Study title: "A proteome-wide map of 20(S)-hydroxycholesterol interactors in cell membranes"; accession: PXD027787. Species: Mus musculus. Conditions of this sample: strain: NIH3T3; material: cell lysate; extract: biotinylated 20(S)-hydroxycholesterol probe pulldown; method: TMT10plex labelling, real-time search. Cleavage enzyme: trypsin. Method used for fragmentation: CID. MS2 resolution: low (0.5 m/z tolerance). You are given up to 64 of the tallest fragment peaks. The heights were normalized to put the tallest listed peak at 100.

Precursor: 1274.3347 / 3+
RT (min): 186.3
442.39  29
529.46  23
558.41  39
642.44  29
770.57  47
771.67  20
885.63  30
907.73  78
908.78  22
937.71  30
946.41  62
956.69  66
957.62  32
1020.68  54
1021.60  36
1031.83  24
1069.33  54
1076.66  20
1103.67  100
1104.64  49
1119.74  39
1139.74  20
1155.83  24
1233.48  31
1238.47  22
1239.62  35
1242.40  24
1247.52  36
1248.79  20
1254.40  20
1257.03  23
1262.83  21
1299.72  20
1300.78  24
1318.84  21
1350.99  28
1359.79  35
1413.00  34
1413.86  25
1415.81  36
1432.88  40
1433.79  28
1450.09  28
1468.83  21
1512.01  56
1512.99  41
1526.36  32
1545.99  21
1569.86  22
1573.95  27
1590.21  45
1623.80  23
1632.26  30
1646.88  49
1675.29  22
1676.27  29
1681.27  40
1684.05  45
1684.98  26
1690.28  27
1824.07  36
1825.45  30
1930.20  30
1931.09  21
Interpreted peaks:
1103.67 → b8+
907.73 → y8+
956.69 → b7+
946.41 → y18++
1512.01 → b12+
1020.68 → y9+
1104.64 → b8+ isotope
1646.88 → b29++
770.57 → y7+
1590.21 → b28++
1684.05 → b14+
1512.99 → b12+ isotope
558.41 → b3+
1119.74 → y10+
1021.60 → y9+ isotope
1824.07 → b33++
1359.79 → y26++
1413.00 → b11+
1526.36 → b27++
957.62 → b7+ isotope
885.63 → b6+
1930.20 → b16+
1632.26 → y31++
937.71 → y18-H2O++
442.39 → y4+
1676.27 → y32++
642.44 → y6+
1350.99 → y26-H2O++
1690.28 → b30++
1684.98 → b14+ isotope
1413.86 → b11+ isotope
1155.83 → y22++
1300.78 → y12-H2O+
529.46 → y5+
908.78 → y8+ isotope
1468.83 → y28++
1318.84 → y12+
1931.09 → b16+ isotope
771.67 → y7+ isotope
1299.72 → b10+
Candidates: {"(tmt)-QLSPTEAFPVLVGDMDNSGSLN(deam)AQVIHQLSPGLR": "50%", "(tmt)-QLSPTEAFPVLVGDMDN(deam)SGSLNAQVIHQLSPGLR": "20%", "(tmt)-QLSPTEAFPVLVGDMDNSGSLNAQ(deam)VIHQLSPGLR": "10%"}
The peaks do not settle the modification site.